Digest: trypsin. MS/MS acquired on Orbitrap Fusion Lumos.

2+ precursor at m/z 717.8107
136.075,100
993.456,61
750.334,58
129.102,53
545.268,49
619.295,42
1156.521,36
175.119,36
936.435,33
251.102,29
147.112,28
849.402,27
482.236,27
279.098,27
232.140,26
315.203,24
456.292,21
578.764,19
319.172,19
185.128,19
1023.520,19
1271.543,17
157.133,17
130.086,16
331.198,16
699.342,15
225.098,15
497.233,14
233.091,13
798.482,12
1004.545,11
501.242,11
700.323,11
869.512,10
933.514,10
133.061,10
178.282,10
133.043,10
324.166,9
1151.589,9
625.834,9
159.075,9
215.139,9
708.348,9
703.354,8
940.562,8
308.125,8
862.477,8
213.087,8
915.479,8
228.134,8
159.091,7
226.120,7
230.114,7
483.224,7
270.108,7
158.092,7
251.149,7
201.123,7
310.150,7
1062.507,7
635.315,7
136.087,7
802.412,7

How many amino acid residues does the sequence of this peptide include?
It contains 12 residues.

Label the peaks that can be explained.
imm(Y)	136.075
y1-NH3	158.092
y1	175.119
a2	251.102
b2	279.098
int(YGS)	308.125
y3	319.172
y4	482.236
y9++	497.233
y10++	578.764
y5	619.295
y6	750.334
y7	849.402
y8	936.435
y9	993.456
y10	1156.521
y11	1271.543

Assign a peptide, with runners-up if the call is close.
YDYGSVMHYGSR
Confidence: secure, 99%